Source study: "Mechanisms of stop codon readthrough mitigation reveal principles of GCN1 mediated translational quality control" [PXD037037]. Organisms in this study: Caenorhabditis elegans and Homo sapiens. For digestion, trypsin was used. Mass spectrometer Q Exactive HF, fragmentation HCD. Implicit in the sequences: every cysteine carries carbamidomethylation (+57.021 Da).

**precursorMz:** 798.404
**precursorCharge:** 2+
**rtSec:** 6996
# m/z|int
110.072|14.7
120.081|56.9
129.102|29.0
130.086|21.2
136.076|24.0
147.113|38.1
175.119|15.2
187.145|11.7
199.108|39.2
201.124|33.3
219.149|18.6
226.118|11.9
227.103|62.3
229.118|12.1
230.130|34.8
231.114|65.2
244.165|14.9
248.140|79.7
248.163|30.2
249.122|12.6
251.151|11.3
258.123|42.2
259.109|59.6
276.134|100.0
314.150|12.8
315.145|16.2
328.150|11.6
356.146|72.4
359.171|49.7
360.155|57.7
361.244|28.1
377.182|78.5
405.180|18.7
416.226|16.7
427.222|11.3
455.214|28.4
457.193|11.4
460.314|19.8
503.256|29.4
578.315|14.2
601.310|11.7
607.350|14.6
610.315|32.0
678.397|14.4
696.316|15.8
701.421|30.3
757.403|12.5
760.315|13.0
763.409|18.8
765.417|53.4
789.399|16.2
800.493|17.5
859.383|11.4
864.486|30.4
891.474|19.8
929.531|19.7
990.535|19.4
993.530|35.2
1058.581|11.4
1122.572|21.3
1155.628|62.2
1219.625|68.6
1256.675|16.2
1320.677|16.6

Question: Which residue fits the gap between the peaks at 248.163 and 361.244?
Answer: Measured gap 113.081 versus residue mass 113.084: a match to leucine or isoleucine (L/I).

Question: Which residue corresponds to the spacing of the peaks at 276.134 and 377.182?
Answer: The gap equals 101.048 and corresponds to threonine (T), which has a residue mass of 101.048.

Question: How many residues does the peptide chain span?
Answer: A total of 14 residues.

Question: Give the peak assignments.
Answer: y1 (147.113) | y2 (248.163) | y3 (361.244) | y4 (460.314) | y5 (607.350) | y7 (765.417) | y8 (864.486) | y9 (993.530) | y10 (1122.572) | y11 (1219.625) | y11++ (610.315) | y12 (1320.677) | b2 (276.134) | b3 (377.182) | y1-H2O (129.102) | y1-NH3 (130.086) | y7-CH4SO (701.421) | y8-CH4SO (800.493) | y9-CH4SO (929.531) | y11-CH4SO (1155.628) | y11-CH4SO++ (578.315) | y11-H2O++ (601.310) | y12-CH4SO (1256.675) | b2-H2O (258.123) | b2-NH3 (259.109) | b3-H2O (359.171) | b3-NH3 (360.155) | a2 (248.140) | parent-H2O++ (789.399) | int TP (199.108) | int EV-CO (201.124) | int PE (227.103) | int EV (229.118) | int FT-H2O (231.114) | int FT (249.122) | int TPE (328.150) | int PEE (356.146) | int VSAM[Oxidation] (405.180) | int PEEV (455.214) | int TPEE (457.193) | imm F (120.081)

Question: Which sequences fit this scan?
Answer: QFTPEEVSAM[Oxidation]VLTK
Assignment confidence: confident, 99%
Runners-up: n/a
Probable second peptide in the scan: VFQTEVQFISPSGR/2 at m/z 797.92, with y1 (175.119) | y4 (416.226) | y5 (503.256) | y7 (763.409) | y8 (891.474) | y9 (990.535)